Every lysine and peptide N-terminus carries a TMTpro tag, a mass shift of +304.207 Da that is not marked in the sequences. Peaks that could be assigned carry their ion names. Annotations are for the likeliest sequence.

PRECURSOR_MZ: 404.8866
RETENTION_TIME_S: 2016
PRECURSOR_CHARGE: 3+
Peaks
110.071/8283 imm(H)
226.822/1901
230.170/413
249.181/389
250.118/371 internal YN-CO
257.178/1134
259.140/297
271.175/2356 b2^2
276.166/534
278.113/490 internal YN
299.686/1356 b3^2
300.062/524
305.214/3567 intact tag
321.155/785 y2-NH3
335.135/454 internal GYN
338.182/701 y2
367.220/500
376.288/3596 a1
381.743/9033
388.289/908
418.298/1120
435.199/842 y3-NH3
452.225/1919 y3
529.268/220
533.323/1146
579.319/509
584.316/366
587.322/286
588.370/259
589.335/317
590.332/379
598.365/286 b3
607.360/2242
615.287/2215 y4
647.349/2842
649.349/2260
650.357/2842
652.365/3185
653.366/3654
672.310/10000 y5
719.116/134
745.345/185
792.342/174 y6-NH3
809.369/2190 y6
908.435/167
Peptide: VHGYNYR, 99%
PTMs: only the fixed ones
Calculated monoisotopic mass: 1211.6372 Da
Precursor error: +0.6 ppm
Share of listed intensity explained: 51%
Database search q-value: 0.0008
From protein: L,D-TPase catalytic domain-containing protein (Bd3741, Q6MH22)
Residues: 154-160
Protein's organism: Bdellovibrio bacteriovorus
Measured neutral mass: 1211.638 Da

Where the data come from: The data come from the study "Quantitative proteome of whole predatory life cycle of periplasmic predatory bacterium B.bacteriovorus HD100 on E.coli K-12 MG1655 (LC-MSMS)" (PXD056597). Material from Bdellovibrio bacteriovorus HD100 was analysed. Experimental condition: strain: HD100 and K-12 MG1655; material: cell pellet; genotype: wild type; medium: Ca/HEPES buffer. Proteins were proteolysed with trypsin. Instrument of acquisition: Orbitrap Fusion Lumos.